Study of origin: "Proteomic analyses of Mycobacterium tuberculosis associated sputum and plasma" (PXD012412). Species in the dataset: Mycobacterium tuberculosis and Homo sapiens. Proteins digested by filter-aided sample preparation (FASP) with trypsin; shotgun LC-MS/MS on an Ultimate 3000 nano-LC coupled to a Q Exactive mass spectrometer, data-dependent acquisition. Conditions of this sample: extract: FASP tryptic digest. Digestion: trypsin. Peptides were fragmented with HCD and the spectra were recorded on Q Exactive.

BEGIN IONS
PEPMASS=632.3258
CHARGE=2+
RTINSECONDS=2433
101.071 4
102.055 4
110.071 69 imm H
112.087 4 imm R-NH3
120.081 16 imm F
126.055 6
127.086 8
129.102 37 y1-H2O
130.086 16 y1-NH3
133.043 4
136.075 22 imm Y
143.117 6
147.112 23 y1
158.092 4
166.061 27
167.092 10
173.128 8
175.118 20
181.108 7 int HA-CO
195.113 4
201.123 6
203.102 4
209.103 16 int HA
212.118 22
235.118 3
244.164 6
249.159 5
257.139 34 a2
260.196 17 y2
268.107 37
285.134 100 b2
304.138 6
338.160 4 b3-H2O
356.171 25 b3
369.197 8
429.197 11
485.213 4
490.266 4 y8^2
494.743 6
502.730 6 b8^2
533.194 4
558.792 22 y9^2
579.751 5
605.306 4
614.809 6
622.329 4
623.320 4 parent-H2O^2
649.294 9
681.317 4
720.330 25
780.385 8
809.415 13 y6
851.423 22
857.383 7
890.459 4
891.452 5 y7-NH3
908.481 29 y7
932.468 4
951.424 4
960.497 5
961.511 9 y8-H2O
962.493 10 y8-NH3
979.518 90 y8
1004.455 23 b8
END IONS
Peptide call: FHAVYRDDLK (firm, 99%)
Elemental formula: C58H86N16O16 | Theoretical neutral mass: 1262.6408 Da | Bond coverage: 6 of 9 | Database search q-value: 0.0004 | Protein: Protein S100-A8 (S100A8, P05109) | Position in protein: 26-35 | Protein's organism: Homo sapiens | Cleavage: one end was not made by the enzyme | Order not shown by the fragments: Y5-D8